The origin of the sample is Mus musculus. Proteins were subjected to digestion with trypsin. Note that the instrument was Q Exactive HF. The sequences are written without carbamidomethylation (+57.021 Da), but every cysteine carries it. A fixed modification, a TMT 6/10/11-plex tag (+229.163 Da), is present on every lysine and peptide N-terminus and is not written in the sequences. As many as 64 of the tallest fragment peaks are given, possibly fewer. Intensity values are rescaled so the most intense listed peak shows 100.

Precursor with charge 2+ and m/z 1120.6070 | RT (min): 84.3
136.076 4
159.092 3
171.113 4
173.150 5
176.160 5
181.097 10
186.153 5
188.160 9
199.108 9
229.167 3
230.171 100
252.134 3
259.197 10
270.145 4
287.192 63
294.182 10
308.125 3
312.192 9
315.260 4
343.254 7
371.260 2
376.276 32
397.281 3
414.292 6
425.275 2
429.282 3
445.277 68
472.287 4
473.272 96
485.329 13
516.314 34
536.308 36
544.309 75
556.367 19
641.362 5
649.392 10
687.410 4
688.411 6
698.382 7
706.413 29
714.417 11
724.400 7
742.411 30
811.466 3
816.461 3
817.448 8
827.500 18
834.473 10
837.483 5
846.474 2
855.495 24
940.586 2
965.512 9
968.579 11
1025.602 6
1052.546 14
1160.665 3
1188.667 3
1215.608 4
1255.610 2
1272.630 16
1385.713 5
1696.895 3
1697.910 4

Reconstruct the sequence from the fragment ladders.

For precursor m/z 1120.6070 and charge 2+: neutral mass 2239.199 Da.

For the y series, read from the C-terminus and start from water plus a proton (19.018):
y1 376.276: +357.258 = K(+229.16)
y2 536.308: +160.032 = C(+57.02)
y3 649.392: +113.084 = L/I
y4 706.413: +57.021 = G
y5 834.473: +128.060 = Q
y6 965.512: +131.039 = M
y7 1052.546: +87.034 = S
y8 1215.608: +163.062 = Y
y9 1272.630: +57.022 = G
y10 1385.713: +113.083 = L/I
y ion 1696.895: +311.182 = an unread stretch
Delta mass, final y ion to intact peptide (MH+): 543.31 = a mass that would fit Q + W, after taking off the terminal +229.16

b ions: N-terminus first, starting mass one proton (1.007):
b1 287.192: +286.185 = G with the terminal +229.16
b2 473.272: +186.080 = W
b3 544.309: +71.037 = A
b4 641.362: +97.053 = P
b5 742.411: +101.049 = T
b6 855.495: +113.084 = L/I
b7 968.579: +113.084 = L/I
b8 1025.602: +57.023 = G
b9 1188.667: +163.065 = Y

The spectrum is assigned to GWAPTLIGYSMQGLCK, calculated mass 2239.190 Da. Note that the steps do not separate L from I.

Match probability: 99%
Marked peaks: immonium Y (136.076) | immonium W (159.092) | int. IG (171.113) | int. PT-H2O (181.097) | int. PT (199.108) | intact tag (230.171) | int. APT-H2O (252.134) | a1 (259.197) | int. APT (270.145) | b1 (287.192) | int. PTL-H2O (294.182) | int. GYS (308.125) | int. PTL (312.192) | y1 (376.276) | int. PTLI (425.275) | a2 (445.277) | b2 (473.272) | a3 (516.314) | y2 (536.308) | b3 (544.309) | b4 (641.362) | y3 (649.392) | y4 (706.413) | a5 (714.417) | b5-H2O (724.400) | b5 (742.411) | y5-NH3 (817.448) | a6 (827.500) | y5 (834.473) | b6-H2O (837.483) | b6 (855.495) | a7 (940.586) | y6 (965.512) | b7 (968.579) | b8 (1025.602) | y7 (1052.546) | a9 (1160.665) | b9 (1188.667) | y8 (1215.608) | y9-NH3 (1255.610) | y9 (1272.630) | y10 (1385.713) | y13 (1696.895) | y13 isotope (1697.910)